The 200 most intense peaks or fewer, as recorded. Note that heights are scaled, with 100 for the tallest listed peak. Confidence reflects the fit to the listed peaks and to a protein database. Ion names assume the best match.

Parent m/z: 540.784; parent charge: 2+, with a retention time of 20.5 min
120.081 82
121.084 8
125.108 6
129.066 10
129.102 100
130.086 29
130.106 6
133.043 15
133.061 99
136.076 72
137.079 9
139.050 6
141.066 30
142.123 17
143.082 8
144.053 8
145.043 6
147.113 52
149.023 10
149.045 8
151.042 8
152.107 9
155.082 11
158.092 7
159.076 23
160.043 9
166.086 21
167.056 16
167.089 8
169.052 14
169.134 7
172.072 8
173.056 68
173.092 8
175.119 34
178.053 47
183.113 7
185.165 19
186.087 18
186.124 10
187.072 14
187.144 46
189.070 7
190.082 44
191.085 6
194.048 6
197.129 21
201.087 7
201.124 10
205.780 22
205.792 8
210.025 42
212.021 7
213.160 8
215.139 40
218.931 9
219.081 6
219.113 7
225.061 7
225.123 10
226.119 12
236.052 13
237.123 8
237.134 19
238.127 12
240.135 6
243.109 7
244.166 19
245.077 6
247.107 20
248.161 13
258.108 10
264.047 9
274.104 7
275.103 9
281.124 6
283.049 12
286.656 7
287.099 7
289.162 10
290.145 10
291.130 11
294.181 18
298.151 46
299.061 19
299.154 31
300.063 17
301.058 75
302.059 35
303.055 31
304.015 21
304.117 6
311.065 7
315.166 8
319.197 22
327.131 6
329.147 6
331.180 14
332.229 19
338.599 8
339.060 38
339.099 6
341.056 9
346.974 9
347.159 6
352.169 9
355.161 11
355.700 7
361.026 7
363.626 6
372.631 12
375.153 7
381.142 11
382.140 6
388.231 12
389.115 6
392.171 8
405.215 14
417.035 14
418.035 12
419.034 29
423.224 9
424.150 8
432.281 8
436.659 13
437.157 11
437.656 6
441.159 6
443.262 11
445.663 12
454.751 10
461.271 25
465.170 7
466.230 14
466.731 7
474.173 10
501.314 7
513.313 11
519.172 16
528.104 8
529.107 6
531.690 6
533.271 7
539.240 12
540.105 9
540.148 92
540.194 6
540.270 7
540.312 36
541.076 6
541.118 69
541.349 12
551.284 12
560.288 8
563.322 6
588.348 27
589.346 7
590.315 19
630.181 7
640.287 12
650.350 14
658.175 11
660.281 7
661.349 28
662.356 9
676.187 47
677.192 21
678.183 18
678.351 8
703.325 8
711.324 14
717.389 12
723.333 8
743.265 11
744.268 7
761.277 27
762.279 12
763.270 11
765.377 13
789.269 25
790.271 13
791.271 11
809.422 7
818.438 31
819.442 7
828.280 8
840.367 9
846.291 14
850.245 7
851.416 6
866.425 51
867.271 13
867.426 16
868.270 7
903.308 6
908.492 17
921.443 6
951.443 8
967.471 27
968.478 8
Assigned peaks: 129.102 = y1-H2O; 120.081 = F immonium; 147.113 = y1; 866.425 = y7; 187.144 = a2; 215.139 = b2; 130.086 = y1-NH3; 967.471 = y8; 197.129 = b2-H2O; 294.181 = y2; 867.426 = y7 M+1; 405.215 = y3-H2O; 650.350 = y5; 765.377 = y6; 551.284 = y4; 423.224 = y3; 121.084 = F immonium M+1; 968.478 = y8 M+1; 533.271 = y4-H2O; 130.106 = y1-H2O M+1
Sequence: LTTDVQEFK - near certain, 99%
Modifications: none | Explained intensity: 18% | Backbone bonds with an ion: 8 of 8 | Protein's organism: Homo sapiens | Measured neutral mass: 1079.553 Da

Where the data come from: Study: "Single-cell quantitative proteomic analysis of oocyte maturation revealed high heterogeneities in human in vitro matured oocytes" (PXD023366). Material from Homo sapiens was analysed. Conditions of this sample: material: oocyte (single cell); time: germinal vesicle stage; treatment: none (immature). The sample was digested using trypsin. Instrument: Q Exactive HF, HCD.